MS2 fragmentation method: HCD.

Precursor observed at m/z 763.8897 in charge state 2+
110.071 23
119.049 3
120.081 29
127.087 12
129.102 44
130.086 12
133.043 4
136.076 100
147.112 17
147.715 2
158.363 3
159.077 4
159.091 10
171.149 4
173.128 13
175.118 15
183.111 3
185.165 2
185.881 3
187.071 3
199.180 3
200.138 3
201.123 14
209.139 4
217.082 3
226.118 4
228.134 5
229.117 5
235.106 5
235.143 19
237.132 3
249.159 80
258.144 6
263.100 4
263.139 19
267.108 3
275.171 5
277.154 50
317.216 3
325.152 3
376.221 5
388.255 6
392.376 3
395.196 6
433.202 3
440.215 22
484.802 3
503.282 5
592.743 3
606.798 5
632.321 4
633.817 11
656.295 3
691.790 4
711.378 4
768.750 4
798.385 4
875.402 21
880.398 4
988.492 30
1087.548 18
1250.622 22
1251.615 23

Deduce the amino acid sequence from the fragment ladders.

The precursor at m/z 763.8897, charge 2+, has a neutral mass of 1525.765 Da.

y series, read from the C-terminus, starting from water plus a proton (19.018):
y1 147.112: +128.094 = K
y2 275.171: +128.059 = Q
y3 388.255: +113.084 = L/I
y4 503.282: +115.027 = D
y5 632.321: +129.039 = E
y7 875.402: +243.081 = a gap that fits D + Q, or E + N, or G + W (order open)
y8 988.492: +113.090 = L/I
y9 1087.548: +99.056 = V
y10 1250.622: +163.074 = Y
Intact peptide (MH+) less the final y ion: 276.15 = a gap that fits L/I + Y (order open)

b series, reading in from the N-terminus, initial value a proton (1.007):
b2 277.154: +276.147 = a gap that fits L/I + Y (order open)
b3 440.215: +163.061 = Y

Combined: [276.147]YVL[243.081]EDLQK. These steps give only the mass of each gap. L stands for leucine or isoleucine, which have the same mass.

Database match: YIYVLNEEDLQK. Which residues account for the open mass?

- YI: calculated 276.147, observed 276.147
- NE: calculated 243.086, observed 243.081
Peptide mass: 1525.766 Da (calculated).

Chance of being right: 99%
Ion assignments: 147.112 -> y1, 275.171 -> y2, 388.255 -> y3, 503.282 -> y4, 632.321 -> y5, 875.402 -> y7, 988.492 -> y8, 1087.548 -> y9, 1250.622 -> y10, 277.154 -> b2, 440.215 -> b3, 129.102 -> y1-H2O, 130.086 -> y1-NH3, 258.144 -> y2-NH3, 249.159 -> a2, 200.138 -> internal-LN-CO, 201.123 -> internal-DL-CO, 228.134 -> internal-LN, 229.117 -> internal-DL, 235.143 -> internal-YV-CO, 263.139 -> internal-YV, 376.221 -> internal-IYV, 136.076 -> immonium Y, 1251.615 -> y10+i